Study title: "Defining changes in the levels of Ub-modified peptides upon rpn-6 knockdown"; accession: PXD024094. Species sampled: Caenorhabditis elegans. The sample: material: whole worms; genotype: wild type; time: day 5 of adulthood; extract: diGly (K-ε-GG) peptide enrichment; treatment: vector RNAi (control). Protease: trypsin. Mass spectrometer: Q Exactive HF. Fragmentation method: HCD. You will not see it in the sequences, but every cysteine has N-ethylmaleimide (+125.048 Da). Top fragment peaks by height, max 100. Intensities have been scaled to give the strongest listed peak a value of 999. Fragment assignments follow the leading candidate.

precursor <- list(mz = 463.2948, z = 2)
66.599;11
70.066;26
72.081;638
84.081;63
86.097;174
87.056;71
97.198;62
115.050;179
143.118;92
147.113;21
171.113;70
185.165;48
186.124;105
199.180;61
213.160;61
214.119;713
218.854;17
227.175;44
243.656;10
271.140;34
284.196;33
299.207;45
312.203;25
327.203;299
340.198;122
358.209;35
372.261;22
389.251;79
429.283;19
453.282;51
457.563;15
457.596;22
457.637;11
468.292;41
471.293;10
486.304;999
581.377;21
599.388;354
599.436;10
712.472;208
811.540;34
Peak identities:
70.066 immonium P
72.081 immonium V
84.081 immonium K-NH3
86.097 immonium L/I
87.056 a2
115.050 b2
147.113 y1
185.165 int VI-CO
186.124 a3
199.180 int II-CO
213.160 int VI
214.119 b3
227.175 int II
299.207 a4
312.203 int PK(+114.04)-CO
327.203 b4
340.198 int PK(+114.04)
389.251 y2
453.282 int IPK(+114.04)
468.292 y3-H2O
486.304 y3
581.377 y4-H2O
599.388 y4
712.472 y5
811.540 y6
Interpretation: GGVIIPK(+114.04)K
How sure: fairly high
Precursor error: -0.7 ppm | Cleavages seen: 6 of 7 | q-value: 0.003 | Protein match: Probable endochitinase (cht-1, Q11174) | Residues: 424-431 | Organism: Caenorhabditis elegans | Stretches of unproven order: none